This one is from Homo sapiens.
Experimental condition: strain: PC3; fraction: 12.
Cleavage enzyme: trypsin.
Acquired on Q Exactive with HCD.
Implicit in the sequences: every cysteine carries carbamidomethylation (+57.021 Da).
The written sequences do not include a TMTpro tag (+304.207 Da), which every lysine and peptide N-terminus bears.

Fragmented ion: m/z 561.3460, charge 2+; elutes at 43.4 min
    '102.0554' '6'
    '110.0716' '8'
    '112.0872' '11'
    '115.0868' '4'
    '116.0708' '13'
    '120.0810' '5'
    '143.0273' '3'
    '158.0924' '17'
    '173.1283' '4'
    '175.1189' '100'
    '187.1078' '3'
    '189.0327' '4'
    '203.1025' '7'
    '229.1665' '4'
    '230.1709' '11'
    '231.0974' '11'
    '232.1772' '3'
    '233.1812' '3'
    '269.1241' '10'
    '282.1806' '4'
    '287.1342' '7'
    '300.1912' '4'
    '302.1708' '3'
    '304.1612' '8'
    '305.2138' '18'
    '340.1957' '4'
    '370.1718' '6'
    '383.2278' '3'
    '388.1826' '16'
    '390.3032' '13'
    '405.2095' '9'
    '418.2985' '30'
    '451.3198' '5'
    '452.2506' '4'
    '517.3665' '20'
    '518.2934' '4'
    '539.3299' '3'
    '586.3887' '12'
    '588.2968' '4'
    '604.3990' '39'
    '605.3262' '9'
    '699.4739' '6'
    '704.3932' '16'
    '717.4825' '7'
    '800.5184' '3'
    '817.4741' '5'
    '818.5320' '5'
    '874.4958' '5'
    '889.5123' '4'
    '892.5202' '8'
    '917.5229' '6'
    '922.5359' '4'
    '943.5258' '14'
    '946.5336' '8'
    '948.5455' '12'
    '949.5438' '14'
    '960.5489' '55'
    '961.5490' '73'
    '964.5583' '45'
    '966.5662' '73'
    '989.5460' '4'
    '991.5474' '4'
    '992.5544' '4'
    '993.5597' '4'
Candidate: IVSITER
Assignment confidence: 95%
Modified residues: only the fixed ones | Elemental formula: C43[13C]7H89N11[15N]2O15 | Error: -0.2 ppm | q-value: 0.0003 | Neutral mass: 1120.677 Da
Annotation:
    '102.0554' '6' imm E
    '110.0716' '8' n/a
    '112.0872' '11' imm R-NH3
    '115.0868' '4' n/a
    '116.0708' '13' n/a
    '120.0810' '5' n/a
    '143.0273' '3' n/a
    '158.0924' '17' y1-NH3
    '173.1283' '4' n/a
    '175.1189' '100' y1
    '187.1078' '3' n/a
    '189.0327' '4' n/a
    '203.1025' '7' n/a
    '229.1665' '4' n/a
    '230.1709' '11' n/a
    '231.0974' '11' n/a
    '232.1772' '3' n/a
    '233.1812' '3' n/a
    '269.1241' '10' n/a
    '282.1806' '4' int. VSI-H2O
    '287.1342' '7' y2-NH3
    '300.1912' '4' int. VSI
    '302.1708' '3' int. SIT
    '304.1612' '8' y2
    '305.2138' '18' intact tag
    '340.1957' '4' n/a
    '370.1718' '6' n/a
    '383.2278' '3' n/a
    '388.1826' '16' y3-NH3
    '390.3032' '13' a1
    '405.2095' '9' y3
    '418.2985' '30' b1
    '451.3198' '5' n/a
    '452.2506' '4' n/a
    '517.3665' '20' b2
    '518.2934' '4' y4
    '539.3299' '3' n/a
    '586.3887' '12' b3-H2O
    '588.2968' '4' y5-NH3
    '604.3990' '39' b3
    '605.3262' '9' y5
    '699.4739' '6' b4-H2O
    '704.3932' '16' y6
    '717.4825' '7' b4
    '800.5184' '3' b5-H2O
    '817.4741' '5' n/a
    '818.5320' '5' b5
    '874.4958' '5' n/a
    '889.5123' '4' n/a
    '892.5202' '8' n/a
    '917.5229' '6' n/a
    '922.5359' '4' n/a
    '943.5258' '14' n/a
    '946.5336' '8' n/a
    '948.5455' '12' n/a
    '949.5438' '14' n/a
    '960.5489' '55' n/a
    '961.5490' '73' n/a
    '964.5583' '45' n/a
    '966.5662' '73' n/a
    '989.5460' '4' n/a
    '991.5474' '4' n/a
    '992.5544' '4' n/a
    '993.5597' '4' n/a